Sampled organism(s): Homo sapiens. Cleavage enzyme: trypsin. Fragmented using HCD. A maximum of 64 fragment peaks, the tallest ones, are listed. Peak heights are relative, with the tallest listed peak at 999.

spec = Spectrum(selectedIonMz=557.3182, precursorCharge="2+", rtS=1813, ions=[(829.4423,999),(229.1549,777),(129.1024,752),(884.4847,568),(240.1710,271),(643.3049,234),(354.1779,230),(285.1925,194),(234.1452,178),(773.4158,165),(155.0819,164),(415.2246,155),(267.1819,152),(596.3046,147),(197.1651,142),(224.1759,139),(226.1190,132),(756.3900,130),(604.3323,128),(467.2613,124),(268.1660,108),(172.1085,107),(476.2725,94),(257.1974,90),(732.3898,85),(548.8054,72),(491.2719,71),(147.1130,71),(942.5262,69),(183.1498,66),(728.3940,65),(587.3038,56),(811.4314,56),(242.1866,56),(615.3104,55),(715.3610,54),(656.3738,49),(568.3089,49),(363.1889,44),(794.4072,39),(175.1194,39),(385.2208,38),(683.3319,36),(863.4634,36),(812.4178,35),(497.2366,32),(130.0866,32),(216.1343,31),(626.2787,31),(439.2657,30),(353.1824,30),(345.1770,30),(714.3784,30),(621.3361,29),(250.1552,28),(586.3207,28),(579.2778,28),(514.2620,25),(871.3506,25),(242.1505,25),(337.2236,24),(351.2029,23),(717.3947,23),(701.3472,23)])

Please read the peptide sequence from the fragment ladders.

A precursor at m/z 557.3182 with charge 2+ means a neutral mass of 1112.622 Da.

y ladder, starting at 19.018 for water plus a proton, read from the C-terminus:
y1 147.1130: +128.0952 = K
y2 234.1452: +87.0322 = S
y3 363.1889: +129.0437 = E
y4 476.2725: +113.0836 = L/I
y5 604.3323: +128.0598 = Q
y6 732.3898: +128.0575 = Q
y7 829.4423: +97.0525 = P
y8 942.5262: +113.0839 = L/I
From the last y ion to the whole peptide (MH+): 171.10 = K with the terminal +43.01

b series | from N-terminus | start H+ (1.007):
b1 172.1085: +171.1012 = K with the terminal +43.01
b2 285.1925: +113.0840 = L/I

The peptide that matches is [+43.0058]-KIPQQLESK, with a calculated mass of 1112.619 Da. The masses do not tell L from I, so that choice is not read from the ladders.

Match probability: 0.99
Identified fragments:
129.10 y1-H2O
130.09 y1-NH3
147.11 y1
172.11 b1
216.13 y2-H2O
234.15 y2
257.20 a2
267.18 b2-H2O
268.17 b2-NH3
285.19 b2
345.18 y3-H2O
354.18 internal PQQ
363.19 y3
415.22 y7++
467.26 internal IPQQ
476.27 y4
548.81 precursor-NH3++
586.32 y5-H2O
587.30 y5-NH3
596.30 internal PQQLE
604.33 y5
621.34 b5-NH3
683.33 internal PQQLES
714.38 y6-H2O
715.36 y6-NH3
732.39 y6
811.43 y7-H2O
812.42 y7-NH3
829.44 y7
863.46 b7-NH3
942.53 y8